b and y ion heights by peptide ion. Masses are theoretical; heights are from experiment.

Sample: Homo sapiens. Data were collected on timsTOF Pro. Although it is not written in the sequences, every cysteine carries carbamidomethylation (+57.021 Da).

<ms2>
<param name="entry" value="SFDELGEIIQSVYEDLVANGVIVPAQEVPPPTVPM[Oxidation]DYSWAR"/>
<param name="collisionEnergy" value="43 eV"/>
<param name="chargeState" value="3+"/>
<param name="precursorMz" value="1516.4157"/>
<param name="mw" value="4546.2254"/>
<m_z>766.864 778.325 816.398 1078.528 944.949 1355.189 797.358 1318.652 1305.655 1028.994 1041.446 1610.758</m_z>
<abundance>100 91 90 81 73 73 66 60 59 48 38 22</abundance>
<assignment>"y13++" "b7" "y14++" "y19++" "y16++" "y25++" "y6" "b12" "y24++" "y18++" "y8" "b14"</assignment>
</ms2>

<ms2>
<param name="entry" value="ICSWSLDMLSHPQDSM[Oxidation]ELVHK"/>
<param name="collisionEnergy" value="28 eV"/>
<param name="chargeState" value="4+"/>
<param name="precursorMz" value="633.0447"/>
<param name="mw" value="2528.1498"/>
<m_z>768.877 625.367 274.122 948.453 991.969 634.265 600.290 668.819 862.376 383.240 772.402 1085.009 1017.424 974.461 361.154 747.349 834.398 778.355 547.233 714.326 712.335 496.324 1199.573 891.911 859.434 1102.520 993.417 284.172 430.221</m_z>
<abundance>100 99 78 70 69 62 59 48 46 45 44 43 42 37 37 35 35 35 31 30 30 28 28 27 24 22 21 11 5</abundance>
<assignment>"y13++" "y5" "b2" "y16++" "y17++" "b5" "y10++" "y11++" "b7" "y3" "y6" "y18++" "b17++" "y8" "b3" "b6" "y14++" "b13++" "b4" "b12++" "y12++" "y4" "y10" "y15++" "y7" "y9" "b8" "y2" "y7++"</assignment>
</ms2>

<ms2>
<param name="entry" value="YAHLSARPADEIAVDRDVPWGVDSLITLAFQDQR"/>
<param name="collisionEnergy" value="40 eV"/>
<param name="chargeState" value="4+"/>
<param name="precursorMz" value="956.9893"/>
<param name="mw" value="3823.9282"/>
<m_z>877.453 693.331 1132.066 606.294 303.178 546.263 978.500 489.754 372.167 1367.683 546.296 1267.625 990.500 418.204 698.354 485.251 764.369 1311.141 1160.577 1108.577 643.320 1091.584 1039.027 747.889</m_z>
<abundance>100 83 58 57 56 51 46 42 41 38 37 37 35 33 31 30 29 29 27 25 21 21 18 16</abundance>
<assignment>"y7" "y5" "b20++" "b11++" "y2" "y4" "y8" "y8++" "b3" "b25++" "y9++" "b23++" "b18++" "y3" "b13++" "b4" "y6" "b24++" "b21++" "y19++" "b6" "y9" "b19++" "b14++"</assignment>
</ms2>

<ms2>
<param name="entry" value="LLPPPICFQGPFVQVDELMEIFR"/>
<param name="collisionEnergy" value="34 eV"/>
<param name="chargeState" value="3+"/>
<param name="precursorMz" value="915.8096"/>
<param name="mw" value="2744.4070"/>
<m_z>576.292 1151.577 322.187 811.916 1260.127 564.314 435.271 695.354 808.439 937.481 1052.508 640.321 791.448 938.517 1123.597 1466.786 1279.635</m_z>
<abundance>100 92 91 75 64 62 57 56 47 42 40 38 33 30 17 9 8</abundance>
<assignment>"y9++" "y9" "y2" "y13++" "y21++" "y4" "y3" "y5" "y6" "y7" "y8" "y10++" "b7" "b8" "b10" "b13" "y10"</assignment>
</ms2>

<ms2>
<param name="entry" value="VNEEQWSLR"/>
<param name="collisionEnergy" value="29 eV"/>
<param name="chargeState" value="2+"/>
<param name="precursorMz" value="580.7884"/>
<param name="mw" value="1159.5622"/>
<m_z>689.373 214.119 288.203 561.314 375.235 343.161 1061.501 947.458 818.416</m_z>
<abundance>100 74 54 46 34 31 31 26 25</abundance>
<assignment>"y5" "b2" "y2" "y4" "y3" "b3" "y8" "y7" "y6"</assignment>
</ms2>

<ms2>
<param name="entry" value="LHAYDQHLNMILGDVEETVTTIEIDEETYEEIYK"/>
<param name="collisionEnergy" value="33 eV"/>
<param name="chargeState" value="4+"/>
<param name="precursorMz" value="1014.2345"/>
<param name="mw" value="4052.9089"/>
<m_z>1038.499 681.345 310.176 716.330 1191.076 725.369 423.260 552.303 602.274 844.409 1092.522 1431.653 945.456 1090.028 780.851</m_z>
<abundance>100 85 82 66 48 42 41 40 36 35 32 31 28 28 26</abundance>
<assignment>"y17++" "y5" "y2" "y11++" "b21++" "b12++" "y3" "y4" "y9++" "y6" "b9" "y11" "y7" "b19++" "y12++"</assignment>
</ms2>

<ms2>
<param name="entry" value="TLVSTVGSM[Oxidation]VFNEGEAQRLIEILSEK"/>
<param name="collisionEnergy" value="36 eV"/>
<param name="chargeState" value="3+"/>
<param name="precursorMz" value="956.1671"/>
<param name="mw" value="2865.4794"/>
<m_z>215.139 864.960 1326.681 658.377 1277.147 938.494 1133.573 314.207 476.271 401.239 892.444 991.513 1183.107 502.287 718.398 601.356</m_z>
<abundance>100 60 52 51 51 49 48 44 42 42 42 41 41 34 30 7</abundance>
<assignment>"b2" "y15++" "y24++" "b7" "y23++" "y16++" "y20++" "b3" "y4" "b4" "b9" "b10" "y21++" "b5" "y6" "b6"</assignment>
</ms2>

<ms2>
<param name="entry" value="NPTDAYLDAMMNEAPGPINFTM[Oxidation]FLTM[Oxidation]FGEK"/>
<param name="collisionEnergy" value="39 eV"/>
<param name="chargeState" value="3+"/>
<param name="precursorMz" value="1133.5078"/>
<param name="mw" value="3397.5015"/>
<m_z>966.965 775.362 841.412 662.278 961.426 480.245 931.447 627.281 1236.564 1537.630 728.328 890.389 988.481</m_z>
<abundance>100 97 85 75 69 60 60 47 47 46 41 18 16</abundance>
<assignment>"y17++" "b7" "y7" "b6" "b9" "y4" "y16++" "y5" "y10" "b14" "y6" "b8" "y8"</assignment>
</ms2>